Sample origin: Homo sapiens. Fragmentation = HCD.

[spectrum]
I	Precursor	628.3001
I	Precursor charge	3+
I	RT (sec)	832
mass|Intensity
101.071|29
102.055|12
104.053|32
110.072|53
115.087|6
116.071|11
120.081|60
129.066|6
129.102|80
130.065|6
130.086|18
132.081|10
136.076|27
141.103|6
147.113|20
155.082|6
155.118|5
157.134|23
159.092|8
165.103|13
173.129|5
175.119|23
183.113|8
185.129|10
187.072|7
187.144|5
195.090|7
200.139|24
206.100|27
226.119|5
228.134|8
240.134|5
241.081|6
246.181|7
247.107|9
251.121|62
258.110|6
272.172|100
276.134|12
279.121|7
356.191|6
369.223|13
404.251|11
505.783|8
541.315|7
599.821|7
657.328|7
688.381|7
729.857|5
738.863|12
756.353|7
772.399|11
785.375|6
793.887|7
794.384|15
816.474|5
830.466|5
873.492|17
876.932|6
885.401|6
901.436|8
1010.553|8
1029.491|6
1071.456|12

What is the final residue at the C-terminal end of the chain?
K, that is, lysine.

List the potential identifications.
MFQYDSTHGKFHGTVK
Estimated confidence: very high

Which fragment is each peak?
immonium Q	101.071
immonium M	104.053
immonium H	110.072
immonium F	120.081
y_1-H2O	129.102
y_1-NH3	130.086
immonium Y	136.076
y_1	147.113
y_2	246.181
a_2	251.121
internal-FQ	276.134
b_2	279.121
y_4	404.251
y_9(2+)	505.783
y_5	541.315
y_11(2+)	599.821
y_12(2+)	657.328
y_6	688.381
y_13-H2O(2+)	729.857
y_13(2+)	738.863
y_14-H2O(2+)	793.887
y_14-NH3(2+)	794.384
y_7	816.474
y_8	873.492
y_9	1010.553

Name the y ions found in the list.
y1, y2, y4, y5, y6, y7, y8, y9, y11, y12 and y13.